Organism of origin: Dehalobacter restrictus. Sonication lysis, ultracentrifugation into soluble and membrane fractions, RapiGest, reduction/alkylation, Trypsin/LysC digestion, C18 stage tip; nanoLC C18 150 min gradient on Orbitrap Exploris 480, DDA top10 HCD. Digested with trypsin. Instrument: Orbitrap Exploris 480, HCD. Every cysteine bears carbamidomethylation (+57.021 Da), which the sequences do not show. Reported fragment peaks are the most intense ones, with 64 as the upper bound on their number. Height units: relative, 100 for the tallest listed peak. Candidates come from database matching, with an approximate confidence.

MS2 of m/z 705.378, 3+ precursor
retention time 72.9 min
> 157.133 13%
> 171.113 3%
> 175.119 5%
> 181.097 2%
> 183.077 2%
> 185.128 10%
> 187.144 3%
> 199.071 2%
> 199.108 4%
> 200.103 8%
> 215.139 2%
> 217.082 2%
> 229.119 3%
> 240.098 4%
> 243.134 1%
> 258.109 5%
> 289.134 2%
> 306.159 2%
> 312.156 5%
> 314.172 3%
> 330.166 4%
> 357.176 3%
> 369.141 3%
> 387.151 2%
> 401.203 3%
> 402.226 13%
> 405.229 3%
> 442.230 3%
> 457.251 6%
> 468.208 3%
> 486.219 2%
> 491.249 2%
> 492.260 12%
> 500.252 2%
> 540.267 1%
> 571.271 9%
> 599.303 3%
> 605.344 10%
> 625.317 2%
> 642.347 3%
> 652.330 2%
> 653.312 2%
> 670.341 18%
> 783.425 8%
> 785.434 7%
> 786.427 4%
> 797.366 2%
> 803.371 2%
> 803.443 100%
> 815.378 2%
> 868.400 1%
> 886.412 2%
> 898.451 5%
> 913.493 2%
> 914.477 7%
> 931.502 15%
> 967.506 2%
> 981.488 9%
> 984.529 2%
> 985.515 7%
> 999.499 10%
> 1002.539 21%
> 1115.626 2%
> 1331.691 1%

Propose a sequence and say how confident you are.
ALEQEVIDTIAQPTLSVMR
Estimated probability: 99%
Other contenders: none

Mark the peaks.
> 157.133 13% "a2"
> 171.113 3% "internal-PT-CO"
> 175.119 5% "y1"
> 181.097 2% "internal-PT-H2O"
> 183.077 2% "n/a"
> 185.128 10% "b2"
> 187.144 3% "internal-TI-CO"
> 199.071 2% "internal-DT-H2O"
> 199.108 4% "internal-PT"
> 200.103 8% "internal-AQ"
> 215.139 2% "internal-TI"
> 217.082 2% "internal-DT"
> 229.119 3% "internal-EV"
> 240.098 4% "internal-EQ-H2O"
> 243.134 1% "internal-LE"
> 258.109 5% "internal-EQ"
> 289.134 2% "y2-NH3"
> 306.159 2% "y2"
> 312.156 5% "internal-IDT-H2O"
> 314.172 3% "b3"
> 330.166 4% "internal-IDT"
> 357.176 3% "internal-QEV"
> 369.141 3% "internal-EQE-H2O"
> 387.151 2% "internal-EQE"
> 401.203 3% "internal-DTIA"
> 402.226 13% "y7++"
> 405.229 3% "y3"
> 442.230 3% "b4"
> 457.251 6% "y8-H2O++"
> 468.208 3% "n/a"
> 486.219 2% "internal-EQEV"
> 491.249 2% "n/a"
> 492.260 12% "y4"
> 500.252 2% "n/a"
> 540.267 1% "n/a"
> 571.271 9% "b5"
> 599.303 3% "n/a"
> 605.344 10% "y5"
> 625.317 2% "n/a"
> 642.347 3% "a6"
> 652.330 2% "b6-H2O"
> 653.312 2% "b6-NH3"
> 670.341 18% "b6"
> 783.425 8% "b7"
> 785.434 7% "y7-H2O"
> 786.427 4% "n/a"
> 797.366 2% "n/a"
> 803.371 2% "n/a"
> 803.443 100% "y7"
> 815.378 2% "n/a"
> 868.400 1% "n/a"
> 886.412 2% "n/a"
> 898.451 5% "b8"
> 913.493 2% "y8-H2O"
> 914.477 7% "y8-NH3"
> 931.502 15% "y8"
> 967.506 2% "n/a"
> 981.488 9% "b9-H2O"
> 984.529 2% "y9-H2O"
> 985.515 7% "y9-NH3"
> 999.499 10% "b9"
> 1002.539 21% "y9"
> 1115.626 2% "y10"
> 1331.691 1% "y12"